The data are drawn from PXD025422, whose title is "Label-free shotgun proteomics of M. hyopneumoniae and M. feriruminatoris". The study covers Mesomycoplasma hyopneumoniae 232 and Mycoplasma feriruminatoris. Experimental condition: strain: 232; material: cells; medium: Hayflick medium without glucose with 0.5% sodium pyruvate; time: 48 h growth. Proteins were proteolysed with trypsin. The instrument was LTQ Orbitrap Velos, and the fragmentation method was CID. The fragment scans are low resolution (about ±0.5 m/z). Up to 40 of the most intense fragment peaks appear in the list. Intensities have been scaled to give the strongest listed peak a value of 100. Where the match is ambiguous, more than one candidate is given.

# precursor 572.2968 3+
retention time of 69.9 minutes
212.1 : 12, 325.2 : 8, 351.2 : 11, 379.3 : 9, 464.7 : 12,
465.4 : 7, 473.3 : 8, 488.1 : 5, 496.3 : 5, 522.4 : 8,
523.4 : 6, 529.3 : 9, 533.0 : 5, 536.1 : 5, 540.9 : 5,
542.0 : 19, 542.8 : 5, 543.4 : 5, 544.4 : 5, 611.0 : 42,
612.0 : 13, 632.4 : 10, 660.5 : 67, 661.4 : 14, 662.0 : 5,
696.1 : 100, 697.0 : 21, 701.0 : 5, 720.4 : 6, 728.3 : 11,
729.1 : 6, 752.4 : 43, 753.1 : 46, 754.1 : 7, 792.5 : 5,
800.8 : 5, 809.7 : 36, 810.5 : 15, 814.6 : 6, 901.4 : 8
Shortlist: {"PNLAVYRPGDENELK": 0.99}
PTMs: none
Chemical formula: C75H119N21O25
Precursor error: -0.0 ppm
Intensity explained: 59%
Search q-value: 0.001
Precursor neutral mass: 1713.869 Da
Termini: one end was not made by the enzyme
Fragment assignments: 632.4 is y5; 901.4 is y8; 529.3 is y9++; 611.0 is y10++; 660.5 is y11++; 696.1 is y12++; 464.7 is y12+++; 752.4 is y13++; 809.7 is y14++; 212.1 is b2; 325.2 is b3; 728.3 is b13++; 379.3 is b4-NH3